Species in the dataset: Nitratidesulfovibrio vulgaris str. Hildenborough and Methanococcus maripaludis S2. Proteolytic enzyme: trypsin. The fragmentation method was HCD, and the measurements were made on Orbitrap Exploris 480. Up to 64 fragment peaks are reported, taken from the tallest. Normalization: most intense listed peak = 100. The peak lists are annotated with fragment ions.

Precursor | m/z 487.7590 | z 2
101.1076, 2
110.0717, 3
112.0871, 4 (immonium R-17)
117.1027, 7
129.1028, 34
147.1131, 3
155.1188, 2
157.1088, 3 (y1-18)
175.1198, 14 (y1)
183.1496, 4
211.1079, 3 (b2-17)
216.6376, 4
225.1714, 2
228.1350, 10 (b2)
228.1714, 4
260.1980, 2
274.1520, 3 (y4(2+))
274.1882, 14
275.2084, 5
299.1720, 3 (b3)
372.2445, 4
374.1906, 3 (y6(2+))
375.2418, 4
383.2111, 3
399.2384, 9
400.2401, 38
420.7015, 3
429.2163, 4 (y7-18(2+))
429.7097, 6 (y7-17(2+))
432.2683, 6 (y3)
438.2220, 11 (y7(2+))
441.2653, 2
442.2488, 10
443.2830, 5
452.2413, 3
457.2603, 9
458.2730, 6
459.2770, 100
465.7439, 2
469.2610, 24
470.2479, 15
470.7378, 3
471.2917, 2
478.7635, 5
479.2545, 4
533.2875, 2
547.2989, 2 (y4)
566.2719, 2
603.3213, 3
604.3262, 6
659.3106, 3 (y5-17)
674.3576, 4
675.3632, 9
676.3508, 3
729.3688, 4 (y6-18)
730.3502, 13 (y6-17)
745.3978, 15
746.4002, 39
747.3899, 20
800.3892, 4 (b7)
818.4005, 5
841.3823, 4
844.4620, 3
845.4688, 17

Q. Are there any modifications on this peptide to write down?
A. No, nothing to report.

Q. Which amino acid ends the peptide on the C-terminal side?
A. Arginine, i.e. R.

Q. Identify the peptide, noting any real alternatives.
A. VQAEDTRR (prob. 99%)

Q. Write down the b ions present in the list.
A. b2, b3 and b7.

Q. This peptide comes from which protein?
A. Acetolactate synthase small subunit (ilvN-2, Q72CA7, Nitratidesulfovibrio vulgaris), residues 91 to 98.

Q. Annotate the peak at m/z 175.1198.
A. The ion y1 gives the peak at m/z 175.1198; it corresponds to the last residue (R), charge 1+.

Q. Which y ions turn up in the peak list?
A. y1, y3, y4, y6 and y7.